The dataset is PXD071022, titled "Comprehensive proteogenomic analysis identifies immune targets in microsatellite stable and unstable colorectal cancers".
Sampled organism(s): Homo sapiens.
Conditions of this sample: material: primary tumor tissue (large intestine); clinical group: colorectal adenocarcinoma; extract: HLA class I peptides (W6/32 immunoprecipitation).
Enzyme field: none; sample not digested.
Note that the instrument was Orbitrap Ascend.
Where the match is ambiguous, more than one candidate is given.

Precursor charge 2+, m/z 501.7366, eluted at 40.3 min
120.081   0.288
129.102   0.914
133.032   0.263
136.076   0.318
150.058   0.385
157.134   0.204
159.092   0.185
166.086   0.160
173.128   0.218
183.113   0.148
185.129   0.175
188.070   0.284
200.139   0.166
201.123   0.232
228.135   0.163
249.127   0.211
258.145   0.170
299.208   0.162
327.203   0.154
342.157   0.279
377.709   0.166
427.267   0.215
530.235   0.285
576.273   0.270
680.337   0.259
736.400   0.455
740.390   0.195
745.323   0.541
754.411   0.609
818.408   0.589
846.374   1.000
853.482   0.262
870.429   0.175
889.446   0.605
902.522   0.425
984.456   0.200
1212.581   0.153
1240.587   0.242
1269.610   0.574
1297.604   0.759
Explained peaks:
  342.157 y2 +HW
  530.235 y4 +TS
  745.323 y6 +SQ
  846.374 y7 +T
  258.145 b3 +GVT
  129.102 a2
  159.092 Imm-W
Hits:
- GVTSQTSHW, 0.99
PTMs: none | Calculated mass: 1001.4567 Da | Mass error: +2.0 ppm | Source protein: Two pore channel protein 1 (TPCN1, Q9ULQ1) | Residues whose order the peaks leave open: G1-V2, S4-Q5, T6-S7, H8-W9